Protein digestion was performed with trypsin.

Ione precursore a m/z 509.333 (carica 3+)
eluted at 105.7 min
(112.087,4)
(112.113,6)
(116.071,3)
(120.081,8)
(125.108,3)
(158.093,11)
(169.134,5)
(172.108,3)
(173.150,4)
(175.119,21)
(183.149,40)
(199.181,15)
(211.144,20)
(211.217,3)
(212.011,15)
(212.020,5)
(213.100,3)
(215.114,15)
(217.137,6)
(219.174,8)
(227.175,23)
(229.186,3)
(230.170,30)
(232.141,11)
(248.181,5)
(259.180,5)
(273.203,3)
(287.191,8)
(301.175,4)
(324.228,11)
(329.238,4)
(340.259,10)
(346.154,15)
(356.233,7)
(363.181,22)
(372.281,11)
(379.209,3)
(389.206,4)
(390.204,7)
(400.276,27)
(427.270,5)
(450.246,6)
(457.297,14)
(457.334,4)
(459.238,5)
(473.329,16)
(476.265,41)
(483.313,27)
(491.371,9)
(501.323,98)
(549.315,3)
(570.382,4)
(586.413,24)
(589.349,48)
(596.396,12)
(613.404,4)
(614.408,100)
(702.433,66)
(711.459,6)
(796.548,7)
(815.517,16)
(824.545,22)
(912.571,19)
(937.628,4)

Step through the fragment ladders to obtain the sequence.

The precursor appears at m/z 509.333 with charge 3+; its neutral mass is 1524.977 Da.

From a start of water plus a proton (19.018), the y ions read from the C-terminal end:
y1 175.119: +156.101 = R
y2 232.141: +57.022 = G
y3 363.181: +131.040 = M
y4 476.265: +113.084 = L/I
y5 589.349: +113.084 = L/I
y6 702.433: +113.084 = L/I
y7 815.517: +113.084 = L/I
y8 912.571: +97.054 = P
The whole peptide (MH+) lies 613.41 above the last y ion, matching a gap that this step does not resolve

b series (read from the N-terminus; start 1.007, a proton):
b1 287.191: +286.184 = G with the terminal +229.16
b2 400.276: +113.085 = L/I
b3 501.323: +101.047 = T
b4 614.408: +113.085 = L/I
b5 711.459: +97.051 = P
b6 824.545: +113.086 = L/I
b7 937.628: +113.083 = L/I

Record: peptide (+229.16)-GLTIPILLLMGR, matched; mass 1524.963 Da, calculated. The masses do not tell L from I, so that choice is not read from the ladders.

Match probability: 0.90
Ion assignments:
y1	175.119
y2	232.141
y3	363.181
y4	476.265
y5	589.349
y6	702.433
y7	815.517
y8	912.571
b1	287.191
b2	400.276
b3	501.323
b4	614.408
b5	711.459
b6	824.545
b7	937.628
y1-17	158.093
y2-17	215.114
y3-17	346.154
y4-17	459.238
b3-18	483.313
b4-18	596.396
a2	372.281
a3	473.329
a4	586.413
a6	796.548
internal-IP-28	183.149
internal-IL-28	199.181
internal-IP	211.144
internal-IL	227.175
internal-IPI	324.228
internal-ILL	340.259
imm(R-17)	112.087
cleaved tag	230.170